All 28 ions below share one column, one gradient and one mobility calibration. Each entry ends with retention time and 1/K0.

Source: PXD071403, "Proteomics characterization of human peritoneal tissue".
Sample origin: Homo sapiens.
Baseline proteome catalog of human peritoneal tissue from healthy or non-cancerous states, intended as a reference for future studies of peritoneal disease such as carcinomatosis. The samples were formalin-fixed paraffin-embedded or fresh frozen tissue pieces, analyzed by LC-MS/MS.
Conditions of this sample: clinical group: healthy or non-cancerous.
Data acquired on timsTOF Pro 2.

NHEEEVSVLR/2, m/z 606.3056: 14.4 min, 1/K0 0.944
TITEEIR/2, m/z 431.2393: 16.0 min, 1/K0 0.807
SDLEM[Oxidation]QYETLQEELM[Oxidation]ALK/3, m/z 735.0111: 79.4 min, 1/K0 0.928
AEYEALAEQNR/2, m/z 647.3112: 21.1 min, 1/K0 0.944
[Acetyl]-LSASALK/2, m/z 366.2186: 13.7 min, 1/K0 0.724
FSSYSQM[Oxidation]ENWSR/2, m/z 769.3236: 27.3 min, 1/K0 0.993
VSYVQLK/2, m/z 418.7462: 22.0 min, 1/K0 0.792
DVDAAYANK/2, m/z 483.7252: 9.5 min, 1/K0 0.805
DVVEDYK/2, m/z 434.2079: 14.9 min, 1/K0 0.768
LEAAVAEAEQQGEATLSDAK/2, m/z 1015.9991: 54.9 min, 1/K0 1.189
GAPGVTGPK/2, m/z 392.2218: 7.2 min, 1/K0 0.728
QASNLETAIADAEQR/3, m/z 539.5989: 51.0 min, 1/K0 0.871
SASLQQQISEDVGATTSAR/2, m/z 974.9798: 55.8 min, 1/K0 1.139
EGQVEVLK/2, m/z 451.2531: 14.9 min, 1/K0 0.796
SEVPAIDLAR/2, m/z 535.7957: 39.9 min, 1/K0 0.883
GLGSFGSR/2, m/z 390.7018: 19.0 min, 1/K0 0.754
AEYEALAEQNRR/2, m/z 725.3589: 15.5 min, 1/K0 1.026
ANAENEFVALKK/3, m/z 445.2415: 23.9 min, 1/K0 0.729
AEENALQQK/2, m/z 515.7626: 5.8 min, 1/K0 0.846
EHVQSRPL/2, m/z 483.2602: 5.3 min, 1/K0 0.810
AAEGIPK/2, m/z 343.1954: 6.1 min, 1/K0 0.696
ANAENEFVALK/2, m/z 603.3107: 36.0 min, 1/K0 0.905
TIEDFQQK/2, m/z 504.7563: 16.1 min, 1/K0 0.822
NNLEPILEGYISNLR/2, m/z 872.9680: 76.5 min, 1/K0 1.090
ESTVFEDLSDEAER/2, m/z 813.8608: 57.3 min, 1/K0 1.046
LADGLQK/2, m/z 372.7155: 8.6 min, 1/K0 0.733
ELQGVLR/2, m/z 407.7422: 21.6 min, 1/K0 0.773
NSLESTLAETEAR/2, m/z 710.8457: 40.2 min, 1/K0 0.983